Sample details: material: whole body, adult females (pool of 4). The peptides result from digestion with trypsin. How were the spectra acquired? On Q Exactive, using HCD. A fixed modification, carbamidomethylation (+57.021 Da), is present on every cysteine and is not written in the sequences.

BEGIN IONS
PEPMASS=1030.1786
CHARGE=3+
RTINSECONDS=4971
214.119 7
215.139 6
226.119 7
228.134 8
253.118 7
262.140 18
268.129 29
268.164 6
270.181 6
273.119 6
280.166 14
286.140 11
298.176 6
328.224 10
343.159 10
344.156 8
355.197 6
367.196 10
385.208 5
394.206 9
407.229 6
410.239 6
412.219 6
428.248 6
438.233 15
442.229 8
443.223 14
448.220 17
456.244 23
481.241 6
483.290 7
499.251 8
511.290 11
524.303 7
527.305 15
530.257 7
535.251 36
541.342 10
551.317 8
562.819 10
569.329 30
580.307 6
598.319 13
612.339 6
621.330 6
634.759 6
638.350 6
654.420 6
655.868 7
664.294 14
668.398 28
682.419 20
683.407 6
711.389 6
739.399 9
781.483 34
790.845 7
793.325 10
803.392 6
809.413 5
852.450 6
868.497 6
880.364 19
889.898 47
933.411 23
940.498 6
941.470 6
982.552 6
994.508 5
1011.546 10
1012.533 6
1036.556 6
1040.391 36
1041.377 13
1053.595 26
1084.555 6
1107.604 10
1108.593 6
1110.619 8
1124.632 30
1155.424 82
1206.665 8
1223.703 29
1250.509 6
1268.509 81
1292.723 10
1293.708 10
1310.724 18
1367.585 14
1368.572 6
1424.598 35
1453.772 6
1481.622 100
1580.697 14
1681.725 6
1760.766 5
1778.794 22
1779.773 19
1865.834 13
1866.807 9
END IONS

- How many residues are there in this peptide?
  30 residues in total.

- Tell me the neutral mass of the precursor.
  3087.514 Da, obtained as 3 × (m/z − 1.00728).

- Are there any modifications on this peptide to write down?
  The answer is no.

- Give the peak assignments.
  {"y2 +DK": 262.14, "y3 +W": 448.22, "y4 +S": 535.25, "y4²⁺": 268.13, "y5 +E": 664.29, "y6 +E": 793.33, "y7 +S": 880.36, "y8 +C": 1040.39, "y9 +D": 1155.42, "y10 +L": 1268.51, "y10²⁺": 634.76, "y11 +V": 1367.59, "y12 +G": 1424.60, "y13 +G": 1481.62, "y14 +V": 1580.70, "y14²⁺": 790.85, "y15 +T": 1681.73, "y16 +P": 1778.79, "y16²⁺": 889.90, "y17 +S": 1865.83, "y17²⁺": 933.41, "b3 +IGG": 228.13, "b5 +LD": 456.24, "b6 +I": 569.33, "b7 +L": 682.42, "b8 +V": 781.48, "b9 +S": 868.50, "b10 +N": 982.55, "b11 +A": 1053.60, "b12 +A": 1124.63, "b13 +V": 1223.70, "b14 +S": 1310.72, "y10-H2O": 1250.51, "y16-H2O": 1760.77, "b5-H2O": 438.23, "b6-H2O": 551.32, "b11-NH3": 1036.56, "b12-NH3": 1107.60, "b13-NH3": 1206.67, "b14-H2O": 1292.72, "b14-NH3": 1293.71, "a5": 428.25, "a7": 654.42, "VGG internal": 214.12, "GVL internal": 270.18, "SNA internal": 273.12, "PTV-H2O internal": 280.17, "GLD internal": 286.14, "PTV internal": 298.18, "GGLD internal": 343.16, "SNAA internal": 344.16, "AVSP internal": 355.20, "VSPT internal": 385.21, "PTVGG internal": 412.22, "PTVGGV internal": 511.29}

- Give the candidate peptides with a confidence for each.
  IGGLDILVSNAAVSPTVGGVLDCSEESWDK
Reliability: 99%
Other contenders: none close

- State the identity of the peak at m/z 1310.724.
  m/z 1310.724 = b14; the first 14 residues (IGGLDILVSNAAVS), charge 1+.

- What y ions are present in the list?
  y2, y3, y4, y5, y6, y7, y8, y9, y10, y11, y12, y13, y14, y15, y16 and y17.